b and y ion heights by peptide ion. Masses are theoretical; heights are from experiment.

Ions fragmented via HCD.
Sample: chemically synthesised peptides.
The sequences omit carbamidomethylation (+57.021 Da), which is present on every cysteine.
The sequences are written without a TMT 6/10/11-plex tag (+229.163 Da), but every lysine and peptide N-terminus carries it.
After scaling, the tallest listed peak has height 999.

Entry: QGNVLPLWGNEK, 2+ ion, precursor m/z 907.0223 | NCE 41
358.229 270 b(1)
376.276 300 y(1)
415.250 160 b(2)
505.318 120 y(2)
529.293 999 b(3)
619.361 100 y(3)
628.362 699 b(4)
676.383 310 y(4)
741.446 440 b(5)
838.498 40 b(6)
862.462 240 y(5)
951.582 80 b(7)
975.546 60 y(6)
1072.599 360 y(7)
1185.683 50 y(8)
1284.751 10 y(9)
1455.816 10 y(11)

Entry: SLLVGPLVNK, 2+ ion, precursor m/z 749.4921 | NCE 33
317.202 230 b(1)
376.276 170 y(1)
400.266 30 y(5)^2+
428.776 10 y(6)^2+
430.286 470 b(2)
478.311 10 y(7)^2+
490.319 310 y(2)
543.370 839 b(3)
589.387 150 y(3)
642.439 839 b(4)
699.460 370 b(5)
702.471 30 y(4)
799.524 420 y(5)
856.545 999 y(6)
909.597 90 b(7)
955.614 410 y(7)
1008.665 100 b(8)
1068.698 160 y(8)
1122.708 50 b(9)
1181.782 60 y(9)

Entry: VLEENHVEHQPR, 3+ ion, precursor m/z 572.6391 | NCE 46
175.119 410 y(1)
269.148 60 y(4)^2+
272.172 729 y(2)
329.239 999 b(1)
383.204 270 y(6)^2+
400.230 210 y(3)
442.323 699 b(2)
451.733 20 y(7)^2+
476.258 120 b(6)^2+
525.793 20 b(7)^2+
537.289 819 y(4)
571.365 999 b(3)
590.314 20 b(8)^2+
666.332 779 y(5)
700.408 929 b(4)
765.400 490 y(6)
814.451 929 b(5)
902.459 80 y(7)
951.510 40 b(6)
1016.502 30 y(8)
1145.545 20 y(9)
1179.621 10 b(8)
1274.587 10 y(10)

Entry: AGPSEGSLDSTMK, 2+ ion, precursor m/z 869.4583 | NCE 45
301.207 999 b(1)
358.229 739 b(2)
376.276 699 y(1)
455.282 70 b(3)
507.316 370 y(2)
542.314 270 b(4)
608.364 160 y(3)
671.356 290 b(5)
695.396 370 y(4)
728.378 200 b(6)
810.423 100 y(5)
815.410 230 b(7)
923.507 50 y(6)
928.494 40 b(8)
1010.539 20 y(7)
1043.521 210 b(9)
1067.560 50 y(8)
1130.553 40 b(10)
1231.600 10 b(11)
1283.635 20 y(10)